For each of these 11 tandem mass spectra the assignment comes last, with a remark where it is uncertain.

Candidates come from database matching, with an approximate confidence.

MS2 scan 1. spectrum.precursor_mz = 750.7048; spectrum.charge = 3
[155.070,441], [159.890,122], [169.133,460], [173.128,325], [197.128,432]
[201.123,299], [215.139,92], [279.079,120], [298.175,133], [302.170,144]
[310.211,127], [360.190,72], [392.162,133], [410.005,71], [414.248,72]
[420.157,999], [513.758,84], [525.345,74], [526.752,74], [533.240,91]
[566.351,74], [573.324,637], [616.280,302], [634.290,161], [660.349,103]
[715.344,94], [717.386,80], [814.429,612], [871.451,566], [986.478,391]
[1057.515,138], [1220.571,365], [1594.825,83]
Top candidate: C(+39.99)YLITVTPVYADGPGSPESIK, 0.70
Precursor neutral mass: 2249.093 Da
Fragment matches:
169.133	int(PV-CO)
173.128	int(TV-CO)
197.128	int(PV)
201.123	int(TV)
215.139	int(IT)
279.079	a2
298.175	int(VTP)
302.170	int(TVT)
360.190	int(PVY)
392.162	a3
420.157	b3
533.240	b4
573.324	y5
616.280	b5-H2O
634.290	b5
660.349	y6
715.344	b6-H2O
814.429	y8
871.451	y9
986.478	y10
1057.515	y11
1220.571	y12

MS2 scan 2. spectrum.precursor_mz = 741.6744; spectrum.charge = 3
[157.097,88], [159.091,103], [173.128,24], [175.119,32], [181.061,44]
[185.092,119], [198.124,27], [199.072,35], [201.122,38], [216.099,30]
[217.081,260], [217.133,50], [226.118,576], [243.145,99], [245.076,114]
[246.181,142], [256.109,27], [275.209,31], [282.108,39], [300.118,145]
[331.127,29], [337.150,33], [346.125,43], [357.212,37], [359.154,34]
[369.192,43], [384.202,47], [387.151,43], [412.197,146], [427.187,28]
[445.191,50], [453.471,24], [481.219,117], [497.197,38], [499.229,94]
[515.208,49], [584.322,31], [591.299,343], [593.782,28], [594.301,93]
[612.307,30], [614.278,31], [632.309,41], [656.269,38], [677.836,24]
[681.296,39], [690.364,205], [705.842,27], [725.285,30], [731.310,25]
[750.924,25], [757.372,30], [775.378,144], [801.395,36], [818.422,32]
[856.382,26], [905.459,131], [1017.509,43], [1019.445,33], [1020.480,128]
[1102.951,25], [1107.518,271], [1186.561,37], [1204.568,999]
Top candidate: DEPQWSLYPSDSQVSEEVK, 0.99
Modifications: none; Calculated monoisotopic mass: 2222.0015 Da; Taxon: Homo sapiens; Precursor neutral mass: 2222.001 Da; Termini: one end was not made by the enzyme
Fragment matches:
157.097	int(PS-CO)
159.091	imm. W
173.128	int(SL-CO)
185.092	int(PS)
198.124	int(PQ-CO)
201.122	int(SL)
216.099	int(SQ)
217.081	a2
226.118	int(PQ)
245.076	b2
246.181	y2
282.108	int(PSD-H2O)
300.118	int(PSD)
331.127	int(DSQ)
346.125	int(SEE)
357.212	y3-H2O
387.151	int(PSDS)
412.197	int(PQW)
445.191	int(VSEE)
499.229	int(PQWS)
515.208	int(PSDSQ)
591.299	y5
593.782	y11-H2O 2+
614.278	int(PSDSQV)
656.269	b5
690.364	y6
725.285	b6-H2O
775.378	y14-H2O 2+
801.395	y7-NH3
818.422	y7
856.382	b7
905.459	y8
1019.445	b8
1020.480	y9
1107.518	y10
1186.561	y11-H2O
1204.568	y11

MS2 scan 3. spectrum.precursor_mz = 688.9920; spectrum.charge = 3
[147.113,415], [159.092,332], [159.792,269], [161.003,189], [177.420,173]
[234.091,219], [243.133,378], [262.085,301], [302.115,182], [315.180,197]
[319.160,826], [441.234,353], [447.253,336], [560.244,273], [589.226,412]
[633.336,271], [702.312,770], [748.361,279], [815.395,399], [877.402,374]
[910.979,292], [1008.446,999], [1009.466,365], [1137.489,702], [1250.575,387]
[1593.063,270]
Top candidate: (+57.02)-M(+15.99)GPTELLIEMEDWKGDK, 0.70
Precursor neutral mass: 2063.954 Da
Fragment matches:
147.113	y1
159.092	imm. W
234.091	a2
243.133	int(EL)
262.085	b2
302.115	int(DW)
315.180	int(WK)
319.160	y3
441.234	int(PTEL)
447.253	y4
560.244	y9-H2O 2+
589.226	b5
633.336	y5
702.312	b6
748.361	y6
815.395	b7
877.402	y7
1008.446	y8
1137.489	y9
1250.575	y10

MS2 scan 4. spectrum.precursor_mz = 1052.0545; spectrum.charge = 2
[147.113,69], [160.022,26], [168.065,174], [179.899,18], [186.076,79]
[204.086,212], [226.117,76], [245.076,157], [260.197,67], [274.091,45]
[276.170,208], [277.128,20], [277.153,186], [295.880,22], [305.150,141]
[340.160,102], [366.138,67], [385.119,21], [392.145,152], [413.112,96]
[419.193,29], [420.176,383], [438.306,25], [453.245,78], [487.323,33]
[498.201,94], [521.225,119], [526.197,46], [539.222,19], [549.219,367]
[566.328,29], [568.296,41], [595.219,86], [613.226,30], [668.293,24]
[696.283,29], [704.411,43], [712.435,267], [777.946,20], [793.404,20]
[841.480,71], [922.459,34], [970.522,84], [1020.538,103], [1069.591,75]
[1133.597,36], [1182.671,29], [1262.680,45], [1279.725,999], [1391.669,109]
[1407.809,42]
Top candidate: unknown
Precursor neutral mass: 2102.094 Da

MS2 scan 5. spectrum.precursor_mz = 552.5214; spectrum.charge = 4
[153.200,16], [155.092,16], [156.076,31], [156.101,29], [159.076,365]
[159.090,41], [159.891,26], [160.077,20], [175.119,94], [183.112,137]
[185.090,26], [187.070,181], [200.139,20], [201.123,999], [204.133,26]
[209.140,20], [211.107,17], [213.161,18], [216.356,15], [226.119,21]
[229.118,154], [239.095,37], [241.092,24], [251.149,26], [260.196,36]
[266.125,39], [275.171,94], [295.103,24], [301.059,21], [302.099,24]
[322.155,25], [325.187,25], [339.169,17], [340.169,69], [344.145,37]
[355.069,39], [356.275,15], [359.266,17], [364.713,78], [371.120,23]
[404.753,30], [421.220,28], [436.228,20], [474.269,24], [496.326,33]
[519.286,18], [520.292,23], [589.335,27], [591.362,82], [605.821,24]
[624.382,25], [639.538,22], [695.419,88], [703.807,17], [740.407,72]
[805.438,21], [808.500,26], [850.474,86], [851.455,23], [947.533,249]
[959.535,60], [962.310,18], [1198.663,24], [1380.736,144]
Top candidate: DLDADGN(+0.98)GHLSSSELAQHVLK, 0.85; or DLDADGNGHLSSSELAQHVLK as its M+1 isotope, 0.05
Deamidation and a 13C precursor both add about 1 Da.
Modifications: deamidation on N7; Calculated monoisotopic mass: 2206.0502 Da; Taxon: Homo sapiens; Precursor neutral mass: 2206.056 Da
Fragment matches (top candidate):
201.123	a2
211.107	b2-H2O
229.118	b2
260.196	y2
302.099	int(DAD)
344.145	b3
359.266	y3
404.753	y7 2+
436.228	int(AQHV)
496.326	y4
624.382	y5
695.419	y6
808.500	y7

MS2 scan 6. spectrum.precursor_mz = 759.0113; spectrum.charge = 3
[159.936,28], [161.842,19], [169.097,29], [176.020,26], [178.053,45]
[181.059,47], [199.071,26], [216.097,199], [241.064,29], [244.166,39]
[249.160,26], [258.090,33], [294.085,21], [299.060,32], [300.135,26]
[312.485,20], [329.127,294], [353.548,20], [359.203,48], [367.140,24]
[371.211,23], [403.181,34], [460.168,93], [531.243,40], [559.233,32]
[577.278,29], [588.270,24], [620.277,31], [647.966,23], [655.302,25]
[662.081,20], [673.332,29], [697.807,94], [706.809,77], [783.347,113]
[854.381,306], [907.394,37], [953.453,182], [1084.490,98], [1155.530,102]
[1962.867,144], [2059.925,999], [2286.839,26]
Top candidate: SQPPEKTEESPSAPDAPTC(+57.02)PK with a sodium ion in place of a proton (+21.982 Da); the site is not settled, 0.40
Precursor neutral mass: 2274.012 Da
Fragment matches:
169.097	int(AP)
199.071	b2-NH3
216.097	b2
244.166	y2
258.090	int(C(+57.02)P)
673.332	y6
907.394	y8
1962.867	y18
2059.925	y19

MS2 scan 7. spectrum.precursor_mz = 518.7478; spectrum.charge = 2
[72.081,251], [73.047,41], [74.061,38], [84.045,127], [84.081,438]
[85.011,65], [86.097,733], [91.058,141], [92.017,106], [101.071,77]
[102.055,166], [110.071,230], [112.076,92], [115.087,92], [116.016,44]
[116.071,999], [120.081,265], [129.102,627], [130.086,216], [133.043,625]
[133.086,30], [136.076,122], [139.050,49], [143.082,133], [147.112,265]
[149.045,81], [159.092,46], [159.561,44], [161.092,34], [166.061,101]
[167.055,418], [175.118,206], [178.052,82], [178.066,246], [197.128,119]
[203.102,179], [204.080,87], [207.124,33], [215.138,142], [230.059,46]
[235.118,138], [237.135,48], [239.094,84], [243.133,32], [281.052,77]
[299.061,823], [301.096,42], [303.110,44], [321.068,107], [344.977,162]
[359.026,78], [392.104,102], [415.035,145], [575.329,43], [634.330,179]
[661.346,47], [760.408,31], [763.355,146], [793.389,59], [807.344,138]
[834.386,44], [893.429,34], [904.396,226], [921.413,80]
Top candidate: unidentified
Precursor neutral mass: 1035.481 Da

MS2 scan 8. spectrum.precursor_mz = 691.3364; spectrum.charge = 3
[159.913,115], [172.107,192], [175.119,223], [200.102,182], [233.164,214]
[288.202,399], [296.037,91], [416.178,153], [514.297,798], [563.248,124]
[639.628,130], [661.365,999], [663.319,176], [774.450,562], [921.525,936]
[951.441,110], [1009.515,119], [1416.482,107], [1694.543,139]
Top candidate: (+57.02)-AASEFESSEGVFLFPELR, 0.70
Precursor neutral mass: 2070.987 Da
Fragment matches:
172.107	a2
175.119	y1
200.102	b2
288.202	y2
416.178	b4
514.297	y4
563.248	b5
661.365	y5
774.450	y6
921.525	y7

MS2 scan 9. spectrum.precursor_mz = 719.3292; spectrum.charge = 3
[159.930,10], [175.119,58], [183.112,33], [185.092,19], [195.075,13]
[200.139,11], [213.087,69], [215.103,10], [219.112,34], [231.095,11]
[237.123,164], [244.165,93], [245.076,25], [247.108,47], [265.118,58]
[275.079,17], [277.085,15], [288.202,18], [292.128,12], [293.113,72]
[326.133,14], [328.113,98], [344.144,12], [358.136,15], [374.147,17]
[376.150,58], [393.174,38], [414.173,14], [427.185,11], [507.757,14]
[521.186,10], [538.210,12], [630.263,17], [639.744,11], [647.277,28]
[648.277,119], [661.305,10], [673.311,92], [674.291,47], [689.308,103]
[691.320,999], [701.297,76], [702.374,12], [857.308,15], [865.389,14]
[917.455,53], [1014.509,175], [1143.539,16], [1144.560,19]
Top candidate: TYQVC(+57.02)NVM(+15.99)EPSQNNWLR as its M+1 isotope, 0.99
Modifications: carbamidomethylation on C5 and oxidation on M8; Calculated monoisotopic mass: 2153.9623 Da; Taxon: Homo sapiens; Precursor neutral mass: 2154.966 Da (M+1 peak)
Fragment matches:
175.119	y1
237.123	a2
247.108	b2-H2O
265.118	b2
288.202	y2
374.147	int(VC(+57.02)N)
376.150	b3-NH3
393.174	b3
507.757	y8 2+
521.186	int(C(+57.02)NVM(+15.99))
702.374	y5
865.389	b7
917.455	y7
1014.509	y8
1143.539	y9

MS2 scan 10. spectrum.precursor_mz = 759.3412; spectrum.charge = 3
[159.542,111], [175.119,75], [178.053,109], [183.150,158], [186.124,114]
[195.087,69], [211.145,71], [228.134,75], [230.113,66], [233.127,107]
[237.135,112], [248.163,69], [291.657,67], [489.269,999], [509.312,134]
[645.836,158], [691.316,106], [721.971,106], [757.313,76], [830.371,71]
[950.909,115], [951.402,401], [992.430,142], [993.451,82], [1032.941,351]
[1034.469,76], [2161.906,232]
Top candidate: LNM(+15.99)HMNVQN(+0.98)GKWDSDPSGTK, 0.75
Precursor neutral mass: 2275.002 Da
Fragment matches:
228.134	b2
248.163	y2
489.269	y5
691.316	y7
757.313	b6
992.430	y9

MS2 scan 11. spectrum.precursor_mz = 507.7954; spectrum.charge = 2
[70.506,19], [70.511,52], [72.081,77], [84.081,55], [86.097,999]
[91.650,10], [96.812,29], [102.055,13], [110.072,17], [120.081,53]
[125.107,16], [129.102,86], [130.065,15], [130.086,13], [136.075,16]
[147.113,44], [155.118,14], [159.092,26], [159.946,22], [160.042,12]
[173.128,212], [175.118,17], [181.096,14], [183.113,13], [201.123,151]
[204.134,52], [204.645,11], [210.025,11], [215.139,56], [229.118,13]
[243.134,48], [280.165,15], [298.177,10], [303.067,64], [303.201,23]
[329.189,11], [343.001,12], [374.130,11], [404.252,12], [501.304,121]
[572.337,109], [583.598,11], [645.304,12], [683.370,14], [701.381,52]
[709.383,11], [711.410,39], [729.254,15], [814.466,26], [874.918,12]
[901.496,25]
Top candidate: LSLEAPTVGK, 0.99
Modifications: none; Calculated monoisotopic mass: 1013.5757 Da; Taxon: Homo sapiens; Precursor neutral mass: 1013.576 Da; Termini: one end was not made by the enzyme
Fragment matches:
72.081	imm. V
84.081	imm. K-NH3
86.097	imm. L/I
102.055	imm. E
129.102	y1-H2O
130.086	y1-NH3
147.113	y1
173.128	a2
183.113	b2-H2O
201.123	b2
204.134	y2
215.139	int(LE-CO)
243.134	int(LE)
280.165	int(PTV-H2O)
298.177	int(PTV)
303.201	y3
404.252	y4
501.304	y5
572.337	y6
683.370	y7-H2O
701.381	y7
814.466	y8
901.496	y9

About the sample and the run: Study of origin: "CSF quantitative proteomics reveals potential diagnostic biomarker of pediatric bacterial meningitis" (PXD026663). The biological source of the sample is Homo sapiens. Label-free proteomics of cerebrospinal fluid from children with bacterial meningitis, viral meningitis and non-infected hospital controls. The aim is to find proteins that distinguish bacterial meningitis from the other groups as diagnostic biomarkers. Proteolysis was carried out with trypsin. Instrument of acquisition: Q Exactive. Fragment peaks have been charge-reduced to 1+ wherever their charge could be determined.